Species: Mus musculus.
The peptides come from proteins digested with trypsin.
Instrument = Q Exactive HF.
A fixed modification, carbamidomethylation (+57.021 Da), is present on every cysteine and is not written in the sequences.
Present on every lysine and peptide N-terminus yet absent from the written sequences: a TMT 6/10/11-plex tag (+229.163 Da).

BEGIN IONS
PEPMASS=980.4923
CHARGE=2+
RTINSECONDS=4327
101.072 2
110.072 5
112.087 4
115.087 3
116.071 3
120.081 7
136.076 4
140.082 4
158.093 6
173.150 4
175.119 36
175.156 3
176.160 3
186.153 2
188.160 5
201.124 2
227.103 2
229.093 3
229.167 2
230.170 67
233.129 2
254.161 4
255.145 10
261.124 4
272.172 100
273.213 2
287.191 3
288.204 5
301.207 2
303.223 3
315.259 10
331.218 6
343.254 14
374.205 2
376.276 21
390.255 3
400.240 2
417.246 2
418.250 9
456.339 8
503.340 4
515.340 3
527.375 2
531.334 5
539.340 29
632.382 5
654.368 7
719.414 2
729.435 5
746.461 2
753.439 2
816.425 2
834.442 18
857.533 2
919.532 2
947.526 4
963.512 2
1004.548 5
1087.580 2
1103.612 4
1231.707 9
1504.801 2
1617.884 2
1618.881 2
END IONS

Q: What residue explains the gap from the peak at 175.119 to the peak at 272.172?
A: The residue matching the gap of 97.053 is proline (P), residue mass 97.053.

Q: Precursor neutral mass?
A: The calculation (m/z − 1.00728) × 2 returns 1958.970 Da.

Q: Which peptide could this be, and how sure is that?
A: TSITSDIGM[Oxidation]QFFDPR
Estimated confidence: 0.99

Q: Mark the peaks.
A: 101.072 imm Q, 112.087 imm R-NH3, 120.081 imm F, 158.093 y1-NH3, 175.119 y1, 201.124 internal SI, 230.170 tag ion, 254.161 y2-H2O, 255.145 y2-NH3, 272.172 y2, 303.223 a1, 331.218 b1, 390.255 a2, 400.240 b2-H2O, 418.250 b2, 503.340 a3, 531.334 b3, 632.382 b4, 719.414 b5, 816.425 b6-H2O, 834.442 b6, 919.532 a7, 947.526 b7, 1004.548 b8, 1087.580 b9-CH4SO

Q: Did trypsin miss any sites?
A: None were missed.

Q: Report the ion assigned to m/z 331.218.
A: m/z 331.218 is assigned as b1, that is, the first residue (T), charge 1+.

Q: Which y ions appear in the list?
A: y1 and y2.

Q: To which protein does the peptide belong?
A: Beta-sarcoglycan (Sgcb, P82349), residues 162 to 176; it is shared, with other genes numbering 1.